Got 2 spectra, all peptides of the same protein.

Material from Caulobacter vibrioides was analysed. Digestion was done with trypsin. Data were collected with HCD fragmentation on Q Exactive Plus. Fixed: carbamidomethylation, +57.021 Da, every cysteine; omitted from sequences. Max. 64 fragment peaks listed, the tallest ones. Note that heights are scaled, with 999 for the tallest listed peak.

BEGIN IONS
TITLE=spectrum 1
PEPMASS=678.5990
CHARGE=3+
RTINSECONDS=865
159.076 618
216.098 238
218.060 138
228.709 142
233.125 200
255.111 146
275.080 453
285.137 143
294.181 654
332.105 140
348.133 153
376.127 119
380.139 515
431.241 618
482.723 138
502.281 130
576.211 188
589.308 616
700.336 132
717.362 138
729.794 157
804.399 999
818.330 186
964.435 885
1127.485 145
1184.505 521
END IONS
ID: TGGCAENCGYCSQSAHFK
How sure: 99%
Identified fragments: 804.399: y7 | 964.435: y8 | 294.181: y2 | 159.076: b2 | 431.241: y3 | 589.308: y5 | 1184.505: y10 | 275.080: int NC | 216.098: b3 | 576.211: b6 | 729.794: y12++ | 348.133: a4 | 1127.485: y9 | 285.137: int HF | 717.362: y6 | 482.723: y8++ | 218.060: int GC | 700.336: y6-NH3 | 502.281: y4 | 376.127: b4

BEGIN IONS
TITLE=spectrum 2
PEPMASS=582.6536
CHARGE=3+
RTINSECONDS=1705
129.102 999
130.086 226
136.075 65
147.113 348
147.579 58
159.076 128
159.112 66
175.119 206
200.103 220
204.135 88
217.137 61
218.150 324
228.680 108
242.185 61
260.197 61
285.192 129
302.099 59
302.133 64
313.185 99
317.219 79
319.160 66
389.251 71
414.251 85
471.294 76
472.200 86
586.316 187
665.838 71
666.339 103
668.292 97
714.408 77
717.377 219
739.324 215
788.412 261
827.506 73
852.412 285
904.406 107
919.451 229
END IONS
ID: TGLKADKLMAADDVVAK
How sure: 99%
Identified fragments: 129.102: y1-H2O | 147.113: y1 | 218.150: y2 | 788.412: y8 | 919.451: y9 | 130.086: y1-NH3 | 717.377: y7 | 586.316: b6 | 159.076: b2 | 666.339: b13++ M+1 | 414.251: b8++ | 317.219: y3 | 714.408: b7 | 471.294: b5 | 827.506: b8 | 665.838: b13++ | 159.112: y3++ | 242.185: int LK | 302.099: int ADD
Another precursor seems to contribute: AGAILADAYDGK (2+, m/z 582.80): 200.103: b3 | 204.135: y2 | 313.185: b4 | 319.160: y3 | 668.292: y6 | 739.324: y7 | 852.412: y8

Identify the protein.
Biotin synthase (bioB, B8H640).

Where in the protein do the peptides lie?
TGGCAENCGYCSQSAHFK (55-72), TGLKADKLMAADDVVAK (73-89).

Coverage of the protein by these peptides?
35 of 341 residues (10%).